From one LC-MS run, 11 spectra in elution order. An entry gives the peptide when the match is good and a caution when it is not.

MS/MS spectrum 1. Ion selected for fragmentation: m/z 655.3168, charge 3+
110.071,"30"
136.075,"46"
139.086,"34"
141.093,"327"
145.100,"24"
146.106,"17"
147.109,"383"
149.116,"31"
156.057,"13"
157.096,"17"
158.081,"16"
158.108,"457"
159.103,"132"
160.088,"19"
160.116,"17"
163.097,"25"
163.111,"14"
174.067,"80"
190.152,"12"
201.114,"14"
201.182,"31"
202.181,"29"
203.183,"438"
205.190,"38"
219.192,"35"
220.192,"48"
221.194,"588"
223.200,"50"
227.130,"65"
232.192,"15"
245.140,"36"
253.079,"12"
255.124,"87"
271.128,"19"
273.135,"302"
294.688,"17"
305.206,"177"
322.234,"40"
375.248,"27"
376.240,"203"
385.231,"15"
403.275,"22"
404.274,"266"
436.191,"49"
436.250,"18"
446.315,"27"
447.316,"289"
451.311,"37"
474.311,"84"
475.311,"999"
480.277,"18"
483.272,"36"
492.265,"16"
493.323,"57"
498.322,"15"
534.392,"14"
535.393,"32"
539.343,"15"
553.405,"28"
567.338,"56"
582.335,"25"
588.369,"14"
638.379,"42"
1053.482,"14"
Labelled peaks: none
Potential peptides: unassigned

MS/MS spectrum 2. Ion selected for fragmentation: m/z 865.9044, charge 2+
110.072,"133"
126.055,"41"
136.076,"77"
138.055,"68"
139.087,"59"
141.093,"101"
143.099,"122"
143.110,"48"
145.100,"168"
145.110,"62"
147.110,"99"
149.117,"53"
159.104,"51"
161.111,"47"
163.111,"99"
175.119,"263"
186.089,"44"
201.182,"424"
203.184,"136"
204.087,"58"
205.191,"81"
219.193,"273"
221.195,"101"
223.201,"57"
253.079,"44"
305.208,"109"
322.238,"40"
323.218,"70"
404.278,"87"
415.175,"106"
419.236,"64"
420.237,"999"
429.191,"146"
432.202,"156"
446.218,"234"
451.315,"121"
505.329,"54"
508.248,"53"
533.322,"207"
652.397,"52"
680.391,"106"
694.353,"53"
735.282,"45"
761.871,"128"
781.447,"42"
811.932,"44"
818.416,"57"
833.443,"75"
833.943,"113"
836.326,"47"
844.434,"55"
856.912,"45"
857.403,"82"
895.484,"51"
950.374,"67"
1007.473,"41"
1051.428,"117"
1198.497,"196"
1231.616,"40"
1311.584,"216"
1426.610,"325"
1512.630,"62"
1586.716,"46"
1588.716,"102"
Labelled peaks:
mz,ion
175.12,y(1) +R
446.22,y(3) +PC[+71.0371]
735.28,y(5) +C[+57.0215]E
836.33,y(6) +T
950.37,y(7) +N
1051.43,y(8) +T
1198.50,y(9) +F
1311.58,y(10) +I
420.24,b(1) +[+304.2054]-D
533.32,b(2) +I
680.39,b(3) +F
781.45,b(4) +T
895.48,b(5) +N
429.19,y(3)-NH3
505.33,a(2)
652.40,a(3)
856.91,parent-H2O++
857.40,parent-NH3++
Potential peptides:
- [+304.2054]-DIFTNTC[+57.0215]EPC[+71.0371]R (more likely than not)

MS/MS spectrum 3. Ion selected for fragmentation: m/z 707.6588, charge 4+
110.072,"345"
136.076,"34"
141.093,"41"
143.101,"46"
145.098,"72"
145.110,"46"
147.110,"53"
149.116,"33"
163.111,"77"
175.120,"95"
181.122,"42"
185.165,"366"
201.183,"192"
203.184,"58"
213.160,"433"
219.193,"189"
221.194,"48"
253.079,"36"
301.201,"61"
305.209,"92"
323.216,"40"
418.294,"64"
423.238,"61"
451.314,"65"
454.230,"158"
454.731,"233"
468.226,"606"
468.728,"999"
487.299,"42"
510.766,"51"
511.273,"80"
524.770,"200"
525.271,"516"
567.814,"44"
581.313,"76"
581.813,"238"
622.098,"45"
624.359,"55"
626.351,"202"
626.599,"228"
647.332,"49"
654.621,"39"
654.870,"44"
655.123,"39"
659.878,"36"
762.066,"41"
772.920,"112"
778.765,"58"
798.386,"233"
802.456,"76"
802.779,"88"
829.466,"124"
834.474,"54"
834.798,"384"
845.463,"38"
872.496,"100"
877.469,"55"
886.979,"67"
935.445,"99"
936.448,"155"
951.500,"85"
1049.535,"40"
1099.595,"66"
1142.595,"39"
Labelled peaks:
mz,ion
175.12,y(1) +R
487.30,y(4) +QAL
624.36,y(5) +H
772.92,y(10)++
829.47,y(11)++ +I
886.98,y(12)++ +D
951.50,y(13)++ +E
778.77,y(14)+++ +K[+304.2054]
802.46,y(15)+++ +A
834.80,y(16)+++ +P
626.35,y(16)++++
872.50,y(17)+++ +L
654.62,y(17)++++
213.16,b(2) +IV
185.17,a(2)
845.46,internal-PAK[+304.2054]ED
110.07,immonium H
626.60,y(16)++++ M+1
654.87,y(17)++++ M+1
655.12,y(17)++++ M+2
Potential peptides:
- IVLPAK[+304.2054]EDIETEK[+304.2054]EHQALR (almost certain)

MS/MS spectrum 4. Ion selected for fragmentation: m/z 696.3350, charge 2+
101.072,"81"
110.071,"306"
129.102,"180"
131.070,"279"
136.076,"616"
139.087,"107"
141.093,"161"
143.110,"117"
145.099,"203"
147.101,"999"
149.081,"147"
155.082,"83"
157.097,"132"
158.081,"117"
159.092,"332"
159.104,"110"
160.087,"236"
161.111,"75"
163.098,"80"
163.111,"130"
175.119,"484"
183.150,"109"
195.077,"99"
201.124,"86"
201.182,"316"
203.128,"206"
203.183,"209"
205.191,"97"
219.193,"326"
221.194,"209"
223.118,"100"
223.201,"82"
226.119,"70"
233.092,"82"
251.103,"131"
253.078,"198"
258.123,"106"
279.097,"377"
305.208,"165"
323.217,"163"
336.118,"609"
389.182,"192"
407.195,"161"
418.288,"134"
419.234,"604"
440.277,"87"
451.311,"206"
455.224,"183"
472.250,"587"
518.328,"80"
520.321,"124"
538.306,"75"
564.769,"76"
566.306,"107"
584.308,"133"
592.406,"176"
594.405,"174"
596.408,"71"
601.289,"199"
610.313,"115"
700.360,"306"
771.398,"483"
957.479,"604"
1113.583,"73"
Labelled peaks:
mz,ion
175.12,y(1) +R
472.25,y(4) +PAE
601.29,y(5) +E
700.36,y(6) +V
771.40,y(7) +A
957.48,y(8) +W
279.10,b(2) +YD
336.12,b(3) +G
455.22,y(4)-NH3
251.10,a(2)
136.08,immonium Y
159.09,immonium W
Potential peptides:
- YDGVWAVEPAER (almost certain)

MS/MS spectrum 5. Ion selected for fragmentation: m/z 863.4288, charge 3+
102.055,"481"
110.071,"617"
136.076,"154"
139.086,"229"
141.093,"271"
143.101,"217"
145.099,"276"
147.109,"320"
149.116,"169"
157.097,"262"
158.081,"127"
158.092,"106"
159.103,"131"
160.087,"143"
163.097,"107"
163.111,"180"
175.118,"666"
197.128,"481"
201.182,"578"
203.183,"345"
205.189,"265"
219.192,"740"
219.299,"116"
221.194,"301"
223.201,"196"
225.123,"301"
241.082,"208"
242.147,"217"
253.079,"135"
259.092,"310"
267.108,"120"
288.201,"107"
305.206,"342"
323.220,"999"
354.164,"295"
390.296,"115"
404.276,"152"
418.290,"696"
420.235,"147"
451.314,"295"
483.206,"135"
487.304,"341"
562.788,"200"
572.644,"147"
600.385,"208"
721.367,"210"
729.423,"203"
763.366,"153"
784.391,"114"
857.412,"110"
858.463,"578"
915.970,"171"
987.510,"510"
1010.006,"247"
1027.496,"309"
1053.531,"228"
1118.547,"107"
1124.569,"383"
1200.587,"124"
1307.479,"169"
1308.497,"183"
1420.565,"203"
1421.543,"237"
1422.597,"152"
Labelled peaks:
mz,ion
175.12,y(1) +R
288.20,y(2) +L
487.30,y(4) +AQ
600.39,y(5) +L
729.42,y(6) +E
858.46,y(7) +E
987.51,y(8) +E
1124.57,y(9) +H
562.79,y(9)++
158.09,y(1)-NH3
857.41,parent-H2O+++
102.06,immonium E
110.07,immonium H
Potential peptides:
- [+304.2054]-Q[-17.0265]IEESGMDTSVHEEELAQLR (less likely)

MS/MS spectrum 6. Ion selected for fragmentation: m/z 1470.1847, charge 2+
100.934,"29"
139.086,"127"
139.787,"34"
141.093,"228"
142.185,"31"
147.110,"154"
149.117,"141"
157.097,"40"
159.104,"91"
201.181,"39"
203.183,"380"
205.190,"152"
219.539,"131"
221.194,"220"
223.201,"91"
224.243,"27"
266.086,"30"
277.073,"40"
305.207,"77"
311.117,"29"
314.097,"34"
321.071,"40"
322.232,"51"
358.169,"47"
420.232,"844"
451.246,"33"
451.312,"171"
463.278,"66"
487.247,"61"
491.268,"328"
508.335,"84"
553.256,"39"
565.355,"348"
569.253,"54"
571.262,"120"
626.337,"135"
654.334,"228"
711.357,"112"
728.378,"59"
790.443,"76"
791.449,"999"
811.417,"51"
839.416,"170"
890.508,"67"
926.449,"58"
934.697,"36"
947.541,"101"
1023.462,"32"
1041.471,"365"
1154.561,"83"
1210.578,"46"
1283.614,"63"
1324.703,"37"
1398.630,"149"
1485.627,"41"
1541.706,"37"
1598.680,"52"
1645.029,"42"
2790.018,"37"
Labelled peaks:
mz,ion
451.31,y(1) +K[+304.2054]
508.34,y(2) +G
565.36,y(3) +G
791.45,y(5) +PE
890.51,y(6) +V
947.54,y(7) +G
420.23,b(1) +[+304.2054]-D
491.27,b(2) +A
654.33,b(3) +Y
711.36,b(4) +G
839.42,b(5) +Q
926.45,y(15)-NH3++
1041.47,y(17)-NH3++
463.28,a(2)
626.34,a(3)
811.42,a(5)
157.10,internal-GV
Potential peptides:
- [+304.2054]-DAYGQN[+0.9840]DIDDSM[+15.9949]IC[+57.0215]AGVPEGGK[+304.2054] with an M+2 precursor (about even)
- [+304.2054]-DAYGQNDIDDSM[+15.9949]IC[+57.0215]AGVPEGGK[+304.2054] with an M+3 precursor (less likely)
The 1 Da shift has two readings: isotope or deamidation.

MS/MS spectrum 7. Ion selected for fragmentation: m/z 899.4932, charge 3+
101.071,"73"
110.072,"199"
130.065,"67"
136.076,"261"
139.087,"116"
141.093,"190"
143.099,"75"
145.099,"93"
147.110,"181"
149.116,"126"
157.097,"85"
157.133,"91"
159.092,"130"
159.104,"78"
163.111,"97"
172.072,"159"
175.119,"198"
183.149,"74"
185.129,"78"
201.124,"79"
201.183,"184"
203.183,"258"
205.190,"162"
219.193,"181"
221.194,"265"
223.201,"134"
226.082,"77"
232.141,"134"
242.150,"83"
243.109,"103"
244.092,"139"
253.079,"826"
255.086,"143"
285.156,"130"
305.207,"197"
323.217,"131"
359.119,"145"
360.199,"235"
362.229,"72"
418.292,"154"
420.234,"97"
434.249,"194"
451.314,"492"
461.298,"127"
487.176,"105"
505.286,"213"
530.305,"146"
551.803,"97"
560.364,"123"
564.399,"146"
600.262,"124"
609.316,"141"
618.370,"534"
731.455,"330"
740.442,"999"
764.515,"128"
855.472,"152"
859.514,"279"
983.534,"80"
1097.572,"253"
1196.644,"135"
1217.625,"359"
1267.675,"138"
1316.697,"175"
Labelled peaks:
mz,ion
175.12,y(1) +R
232.14,y(2) +G
360.20,y(3) +Q
530.31,y(5) +GI
740.44,y(7) +PL
855.47,y(8) +D
983.53,y(9) +Q
1097.57,y(10) +N
1196.64,y(11) +V
1267.68,y(12) +A
434.25,b(1) +[+304.2054]-E
505.29,b(2) +A
618.37,b(3) +I
731.46,b(4) +L
859.51,b(5) +Q
1217.63,b(8) +NED
1316.70,b(9) +V
285.16,internal-AVN
359.12,internal-NED
487.18,internal-QNED
101.07,immonium Q
Potential peptides:
- [+304.2054]-EAILQNEDVIAVNQDPLGIQGR (almost certain)

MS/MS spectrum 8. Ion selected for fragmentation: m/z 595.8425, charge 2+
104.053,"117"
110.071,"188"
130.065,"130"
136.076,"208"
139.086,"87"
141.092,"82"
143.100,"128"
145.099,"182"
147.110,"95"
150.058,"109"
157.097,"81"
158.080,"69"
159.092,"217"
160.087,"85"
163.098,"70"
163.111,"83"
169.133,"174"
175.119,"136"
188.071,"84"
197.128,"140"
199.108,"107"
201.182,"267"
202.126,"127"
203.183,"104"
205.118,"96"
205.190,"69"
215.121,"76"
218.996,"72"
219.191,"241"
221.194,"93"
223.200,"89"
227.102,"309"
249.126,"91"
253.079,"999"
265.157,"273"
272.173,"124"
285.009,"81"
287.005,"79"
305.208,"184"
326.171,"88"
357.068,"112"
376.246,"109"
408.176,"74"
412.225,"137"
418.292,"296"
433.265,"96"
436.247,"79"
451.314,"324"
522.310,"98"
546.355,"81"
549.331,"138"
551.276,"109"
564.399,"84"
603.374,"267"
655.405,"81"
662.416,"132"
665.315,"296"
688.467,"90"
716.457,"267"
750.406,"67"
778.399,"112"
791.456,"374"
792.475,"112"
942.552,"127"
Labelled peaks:
mz,ion
150.06,y(1) +M
249.13,y(2) +V
376.25,b(1) +[+304.2054]-A
433.27,b(2) +G
546.36,b(3) +L
603.37,b(4) +G
716.46,b(5) +L
942.55,b(7) +PE
688.47,a(5)
104.05,immonium M
Potential peptides:
- [+304.2054]-AGLGLPEVM (highly likely)

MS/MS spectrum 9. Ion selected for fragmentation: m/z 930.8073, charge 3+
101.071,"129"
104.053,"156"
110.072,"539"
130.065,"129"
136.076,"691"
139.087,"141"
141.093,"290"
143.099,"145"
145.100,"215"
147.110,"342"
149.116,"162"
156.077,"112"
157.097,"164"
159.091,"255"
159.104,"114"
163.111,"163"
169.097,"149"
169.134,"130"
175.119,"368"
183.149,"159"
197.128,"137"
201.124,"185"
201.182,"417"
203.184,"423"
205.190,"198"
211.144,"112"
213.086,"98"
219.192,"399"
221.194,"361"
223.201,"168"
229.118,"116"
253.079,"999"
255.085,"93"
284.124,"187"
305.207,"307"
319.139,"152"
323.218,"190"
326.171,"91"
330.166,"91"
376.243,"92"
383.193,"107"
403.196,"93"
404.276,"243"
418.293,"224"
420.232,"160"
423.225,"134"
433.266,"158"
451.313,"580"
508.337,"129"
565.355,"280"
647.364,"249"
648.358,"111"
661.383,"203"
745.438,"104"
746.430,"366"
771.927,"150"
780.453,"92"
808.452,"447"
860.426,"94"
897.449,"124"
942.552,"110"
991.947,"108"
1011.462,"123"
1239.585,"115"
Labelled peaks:
mz,ion
175.12,y(1) +R
1011.46,y(8)
1239.59,y(10) +DL
661.38,b(4)
808.45,b(5) +F
780.45,a(5)
101.07,immonium Q
110.07,immonium H
Potential peptides:
- [+304.2054]-GEGLFPANFVTLDLNAEQEQHR with an M+1 precursor (about even)
- [+304.2054]-GEGLFPAN[+0.9840]FVTLDLNAEQEQHR (less likely)
The 1 Da shift has two readings: isotope or deamidation.

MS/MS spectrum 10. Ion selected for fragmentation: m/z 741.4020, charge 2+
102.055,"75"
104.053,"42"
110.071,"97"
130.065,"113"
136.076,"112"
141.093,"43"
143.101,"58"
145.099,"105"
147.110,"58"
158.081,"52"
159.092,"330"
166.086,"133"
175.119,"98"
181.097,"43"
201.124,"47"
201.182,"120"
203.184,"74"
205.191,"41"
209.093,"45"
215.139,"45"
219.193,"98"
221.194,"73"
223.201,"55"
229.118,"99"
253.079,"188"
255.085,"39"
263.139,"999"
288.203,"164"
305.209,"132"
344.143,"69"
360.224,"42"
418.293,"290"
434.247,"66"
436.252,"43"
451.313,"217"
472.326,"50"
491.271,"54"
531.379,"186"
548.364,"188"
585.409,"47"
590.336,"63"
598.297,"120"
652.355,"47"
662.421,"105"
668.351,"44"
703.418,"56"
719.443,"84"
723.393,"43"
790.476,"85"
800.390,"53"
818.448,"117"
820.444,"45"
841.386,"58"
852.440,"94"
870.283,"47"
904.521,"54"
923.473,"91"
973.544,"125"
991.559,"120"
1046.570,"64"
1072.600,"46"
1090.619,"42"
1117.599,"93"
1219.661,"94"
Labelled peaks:
mz,ion
166.09,y(1) +F
263.14,y(2) +P
418.29,b(1) +[+304.2054]-I
531.38,b(2) +L
662.42,b(3) +M
719.44,b(4) +G
790.48,b(5) +A
904.52,b(7) +GG
991.56,b(8) +S
1090.62,b(9) +V
1219.66,b(10) +E
973.54,b(8)-H2O
1072.60,b(9)-H2O
102.06,immonium E
104.05,immonium M
305.21,whole tag
Potential peptides:
- [+304.2054]-ILMGAGGSVEPF (almost certain)

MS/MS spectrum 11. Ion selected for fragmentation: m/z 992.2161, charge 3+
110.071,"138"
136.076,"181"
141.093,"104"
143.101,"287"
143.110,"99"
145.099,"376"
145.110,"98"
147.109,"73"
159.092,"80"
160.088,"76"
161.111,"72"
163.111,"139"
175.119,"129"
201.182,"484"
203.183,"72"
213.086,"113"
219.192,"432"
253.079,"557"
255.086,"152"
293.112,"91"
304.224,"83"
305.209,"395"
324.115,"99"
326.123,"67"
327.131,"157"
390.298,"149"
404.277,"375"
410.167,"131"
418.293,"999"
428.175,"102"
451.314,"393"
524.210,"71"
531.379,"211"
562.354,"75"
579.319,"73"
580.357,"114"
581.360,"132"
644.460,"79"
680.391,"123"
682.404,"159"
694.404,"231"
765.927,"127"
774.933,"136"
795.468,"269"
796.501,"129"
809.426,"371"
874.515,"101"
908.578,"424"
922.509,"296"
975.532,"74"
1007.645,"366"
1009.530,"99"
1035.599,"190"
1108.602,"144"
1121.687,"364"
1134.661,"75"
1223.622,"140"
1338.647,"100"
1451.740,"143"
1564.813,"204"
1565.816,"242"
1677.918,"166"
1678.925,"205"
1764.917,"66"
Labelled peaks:
mz,ion
451.31,y(1) +K[+304.2054]
580.36,y(2) +E
694.40,y(3) +N
809.43,y(4) +D
922.51,y(5) +I
1035.60,y(6) +L
1134.66,y(7) +V
418.29,b(1) +[+304.2054]-L
581.36,b(2) +Y
682.40,b(3) +T
908.58,b(5) +LI
1007.65,b(6) +V
1121.69,b(7) +N
562.35,y(2)-H2O
390.30,a(1)
327.13,internal-NPD
428.18,internal-PDNT
136.08,immonium Y
305.21,whole tag
Potential peptides:
- [+304.2054]-LYTLIVNPDNTYEVLIDNEK[+304.2054] (almost certain)

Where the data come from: Sample: Penaeus vannamei. Digest: trypsin. MS instrument: Q Exactive HF.